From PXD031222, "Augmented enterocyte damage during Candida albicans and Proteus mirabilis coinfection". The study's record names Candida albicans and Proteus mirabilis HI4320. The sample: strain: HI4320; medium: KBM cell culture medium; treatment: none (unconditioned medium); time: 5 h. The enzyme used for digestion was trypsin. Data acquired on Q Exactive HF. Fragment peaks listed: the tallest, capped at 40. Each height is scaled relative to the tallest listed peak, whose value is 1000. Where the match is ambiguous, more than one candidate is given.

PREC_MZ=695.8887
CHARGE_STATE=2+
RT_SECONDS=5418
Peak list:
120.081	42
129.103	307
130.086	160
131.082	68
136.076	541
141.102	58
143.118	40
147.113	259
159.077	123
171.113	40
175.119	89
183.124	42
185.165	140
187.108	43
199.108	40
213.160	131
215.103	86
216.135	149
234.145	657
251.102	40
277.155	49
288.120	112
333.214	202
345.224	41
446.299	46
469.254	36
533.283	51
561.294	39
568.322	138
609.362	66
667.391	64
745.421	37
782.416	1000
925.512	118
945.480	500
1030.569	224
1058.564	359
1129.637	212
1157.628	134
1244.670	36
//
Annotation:
129.103  y1-H2O
130.086  y1-NH3
136.076  immonium Y
147.113  y1
183.124  b1
185.165  LV-CO internal
187.108  SV internal
213.160  LV internal
215.103  VD internal
216.135  y2-H2O
234.145  y2
277.155  YL internal
333.214  y3
446.299  y4
469.254  b4
568.322  b5
609.362  y5
667.391  b6
782.416  b7
945.480  b8
1030.569  a9
1058.564  b9
1129.637  a10
1157.628  b10
1244.670  b11
Best candidate: [Delta:H(2)C(2)]-RAQSVVDYLVSK (prob. 80%)